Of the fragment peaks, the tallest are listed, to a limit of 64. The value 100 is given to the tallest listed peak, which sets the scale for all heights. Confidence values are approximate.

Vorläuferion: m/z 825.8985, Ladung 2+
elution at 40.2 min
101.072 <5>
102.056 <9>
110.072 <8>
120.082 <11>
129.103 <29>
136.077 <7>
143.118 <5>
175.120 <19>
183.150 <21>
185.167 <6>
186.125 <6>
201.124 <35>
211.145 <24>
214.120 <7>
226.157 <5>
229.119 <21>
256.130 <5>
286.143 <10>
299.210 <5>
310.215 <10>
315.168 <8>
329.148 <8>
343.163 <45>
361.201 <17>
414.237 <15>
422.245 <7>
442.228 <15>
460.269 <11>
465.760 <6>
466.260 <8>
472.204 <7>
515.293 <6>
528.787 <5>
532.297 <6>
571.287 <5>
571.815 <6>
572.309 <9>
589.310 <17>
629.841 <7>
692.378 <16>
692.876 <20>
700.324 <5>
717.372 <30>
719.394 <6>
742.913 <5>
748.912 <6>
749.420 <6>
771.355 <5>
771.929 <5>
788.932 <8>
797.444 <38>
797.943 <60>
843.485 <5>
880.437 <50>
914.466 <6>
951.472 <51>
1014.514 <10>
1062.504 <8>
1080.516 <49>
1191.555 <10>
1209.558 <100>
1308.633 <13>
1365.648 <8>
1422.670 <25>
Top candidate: DLGGVEEAYQEVWR
Match confidence: 99%
Other possibilities: none close
Modified residues: none
Formula: C73H107N19O25
Theoretical neutral mass: 1649.7686 Da
Precursor error: +8.4 ppm
Explained intensity: 60%
Backbone bonds with an ion: 12 of 13
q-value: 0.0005
Protein: Phosphoribosylaminoimidazole-succinocarboxamide synthase (purC, A0A1M6IVI9)
Position in protein: 217-230
Observed mass: 1649.782 Da
Annotated peaks:
- 1209.558: y9
- 951.472: y7
- 880.437: y6
- 1080.516: y8
- 343.163: b4
- 201.124: a2
- 717.372: y5
- 1422.670: y12
- 229.119: b2
- 175.120: y1
- 361.201: y2
- 589.310: y4
- 442.228: b5
- 414.237: a5
- 1308.633: y10
- 460.269: y3
- 286.143: b3
- 1191.555: y9-H2O
- 102.056: immonium E
- 1365.648: y11
- 1062.504: y8-H2O
- 315.168: a4
- 136.077: immonium Y
- 214.120: internal-GGV
- 700.324: b7
- 101.072: immonium Q
- 771.355: b8

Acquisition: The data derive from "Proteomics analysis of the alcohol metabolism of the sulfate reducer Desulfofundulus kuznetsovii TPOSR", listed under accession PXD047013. Species sampled: Desulfofundulus sp. TPOSR. Conditions of this sample: strain: TPOSR (DSM 110707); genome: GCF_011393055.1; material: cells; treatment: methanol (20 mM) as electron donor; time: mid-exponential phase. Proteins were cut into peptides with trypsin. Mass spectrometer Orbitrap Exploris 480, fragmentation HCD.